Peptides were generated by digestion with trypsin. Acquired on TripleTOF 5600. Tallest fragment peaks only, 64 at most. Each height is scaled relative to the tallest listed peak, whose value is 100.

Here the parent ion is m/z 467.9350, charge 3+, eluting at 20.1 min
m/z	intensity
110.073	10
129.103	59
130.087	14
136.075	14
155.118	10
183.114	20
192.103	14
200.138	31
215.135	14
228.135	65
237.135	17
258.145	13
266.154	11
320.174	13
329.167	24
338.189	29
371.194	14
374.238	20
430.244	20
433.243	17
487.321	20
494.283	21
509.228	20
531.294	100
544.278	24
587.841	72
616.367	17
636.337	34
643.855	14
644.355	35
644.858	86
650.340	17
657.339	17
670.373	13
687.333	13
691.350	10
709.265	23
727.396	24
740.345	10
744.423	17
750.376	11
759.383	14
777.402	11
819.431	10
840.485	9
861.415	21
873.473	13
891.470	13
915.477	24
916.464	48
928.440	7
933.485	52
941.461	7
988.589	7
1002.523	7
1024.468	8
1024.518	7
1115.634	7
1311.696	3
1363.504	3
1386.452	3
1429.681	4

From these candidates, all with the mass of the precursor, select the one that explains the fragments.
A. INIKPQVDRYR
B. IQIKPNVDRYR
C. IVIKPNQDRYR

Selected: A, INIKPQVDRYR.

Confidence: secure, 99%
Fragment matches: 338.189 -> y2, 494.283 -> y3, 933.485 -> y7, 531.294 -> y8^2, 587.841 -> y9^2, 644.858 -> y10^2, 430.244 -> y10^3, 228.135 -> b2, 320.174 -> y2-H2O, 691.350 -> y5-NH3, 915.477 -> y7-H2O, 916.464 -> y7-NH3, 636.337 -> y10-NH3^2, 200.138 -> a2, 759.383 -> int PQVDRY, 136.075 -> immonium Y